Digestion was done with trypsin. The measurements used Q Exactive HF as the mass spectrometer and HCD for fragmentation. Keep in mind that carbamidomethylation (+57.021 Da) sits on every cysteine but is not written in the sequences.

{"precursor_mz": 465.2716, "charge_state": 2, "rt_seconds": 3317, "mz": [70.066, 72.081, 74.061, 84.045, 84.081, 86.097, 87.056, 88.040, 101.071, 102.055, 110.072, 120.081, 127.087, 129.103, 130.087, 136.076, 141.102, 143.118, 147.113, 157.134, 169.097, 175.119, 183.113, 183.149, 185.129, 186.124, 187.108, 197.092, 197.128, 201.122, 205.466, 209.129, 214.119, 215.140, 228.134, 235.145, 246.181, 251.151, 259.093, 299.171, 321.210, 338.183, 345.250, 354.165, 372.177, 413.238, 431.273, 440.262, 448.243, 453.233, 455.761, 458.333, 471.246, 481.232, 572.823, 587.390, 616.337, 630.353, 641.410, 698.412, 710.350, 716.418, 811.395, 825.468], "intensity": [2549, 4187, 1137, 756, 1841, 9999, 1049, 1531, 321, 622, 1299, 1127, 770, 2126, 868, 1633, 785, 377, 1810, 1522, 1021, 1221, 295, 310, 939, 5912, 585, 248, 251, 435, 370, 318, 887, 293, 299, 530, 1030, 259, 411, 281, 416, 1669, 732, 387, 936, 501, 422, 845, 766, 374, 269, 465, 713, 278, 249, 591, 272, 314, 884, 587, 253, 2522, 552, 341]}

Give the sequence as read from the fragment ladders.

Precursor m/z 465.2716, charge 2+, neutral mass 928.529 Da.

y ladder, starting at 19.018 for water plus a proton, read from the C-terminus:
y1 147.113: +128.095 = K
y2 246.181: +99.068 = V
y3 345.250: +99.069 = V
y4 458.333: +113.083 = L/I
y6 716.418: +258.085 = maybe E + E
Last y ion to whole peptide (MH+): 213.12 = a gap, perhaps G + R, or N + V

That gives [213.12 Da][258.085 Da]LVVK; these steps do not settle the rest. I and L are not distinguished.

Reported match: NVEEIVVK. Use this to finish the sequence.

NV weighs 213.111, for the gap of 213.12.
EE weighs 258.085, for the gap of 258.085.
The whole peptide comes to 928.523 Da, against 928.529 measured.

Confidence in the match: 0.99
Assigned peaks: 147.113 = y1, 246.181 = y2, 345.250 = y3, 458.333 = y4, 716.418 = y6, 214.119 = b2, 129.103 = y1-H2O, 130.087 = y1-NH3, 698.412 = y6-H2O, 197.092 = b2-NH3, 87.056 = a1, 186.124 = a2, 259.093 = internal EE, 354.165 = internal EEI-H2O, 372.177 = internal EEI, 471.246 = internal VEEI, 72.081 = immonium V, 84.045 = immonium E-H2O, 84.081 = immonium K-NH3, 86.097 = immonium L/I, 102.055 = immonium E